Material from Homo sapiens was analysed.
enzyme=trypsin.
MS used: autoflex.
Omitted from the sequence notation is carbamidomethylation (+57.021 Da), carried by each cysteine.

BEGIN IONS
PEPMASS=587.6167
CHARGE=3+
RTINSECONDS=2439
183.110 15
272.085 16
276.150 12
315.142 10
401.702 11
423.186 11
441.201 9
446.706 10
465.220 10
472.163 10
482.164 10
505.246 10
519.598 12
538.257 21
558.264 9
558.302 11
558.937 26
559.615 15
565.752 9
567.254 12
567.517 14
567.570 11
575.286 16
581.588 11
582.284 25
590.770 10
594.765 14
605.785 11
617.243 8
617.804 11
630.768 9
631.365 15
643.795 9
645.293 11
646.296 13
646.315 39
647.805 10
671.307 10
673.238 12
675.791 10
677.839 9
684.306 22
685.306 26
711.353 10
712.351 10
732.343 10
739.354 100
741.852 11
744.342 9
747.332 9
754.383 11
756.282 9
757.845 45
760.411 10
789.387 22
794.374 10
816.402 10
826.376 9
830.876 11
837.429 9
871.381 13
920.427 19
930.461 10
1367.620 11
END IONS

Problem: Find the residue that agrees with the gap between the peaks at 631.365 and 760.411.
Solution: gap=129.046; residue=glutamate (E); residue mass=129.043

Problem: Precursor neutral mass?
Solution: Result 1759.828 Da; calc: (m/z − 1.00728) × 3.

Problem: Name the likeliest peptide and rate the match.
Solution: {"SPVWGADKCEELLEK": "99%"}

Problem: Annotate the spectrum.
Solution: 631.365 [y5]; 760.411 [y6]; 582.284 [y9++]; 617.804 [y10++]; 646.315 [y11++]; 739.354 [y12++]; 565.752 [b10++]

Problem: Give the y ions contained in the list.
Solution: y5, y6, y9, y10, y11 and y12.

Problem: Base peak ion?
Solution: m/z 739.354 is y12++: the last 12 residues (WGADKCEELLEK), charge 2+.

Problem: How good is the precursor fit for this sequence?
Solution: The calculated value is m/z 587.6223, and the resulting error is -9.5 ppm.

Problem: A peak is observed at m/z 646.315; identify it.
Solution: The identity of the m/z 646.315 peak is y11++: the last 11 residues (GADKCEELLEK), charge 2+.